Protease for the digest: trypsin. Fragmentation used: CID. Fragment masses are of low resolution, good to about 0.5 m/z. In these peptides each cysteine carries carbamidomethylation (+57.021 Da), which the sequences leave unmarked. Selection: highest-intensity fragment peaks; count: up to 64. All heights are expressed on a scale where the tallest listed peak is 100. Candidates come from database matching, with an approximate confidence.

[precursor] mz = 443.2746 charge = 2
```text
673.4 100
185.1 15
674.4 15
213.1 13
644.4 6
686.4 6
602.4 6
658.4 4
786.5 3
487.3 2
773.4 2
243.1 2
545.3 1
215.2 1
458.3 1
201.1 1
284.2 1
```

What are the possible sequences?
VIADLNLK
Estimated confidence: 99%
Could also be: none in contention

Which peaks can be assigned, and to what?
602.4	y(5)
673.4	y(6)
786.5	y(7)
213.1	b(2)
284.2	b(3)
185.1	a(2)
674.4	y(6) isotope

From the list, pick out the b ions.
b2 and b3.

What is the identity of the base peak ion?
At m/z 673.4 the ion is y(6), which denotes the last 6 residues (ADLNLK), charge 1+.

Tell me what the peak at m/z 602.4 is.
Ion: y(5). m/z: 602.4. Corresponds to the last 5 residues (DLNLK), charge 1+.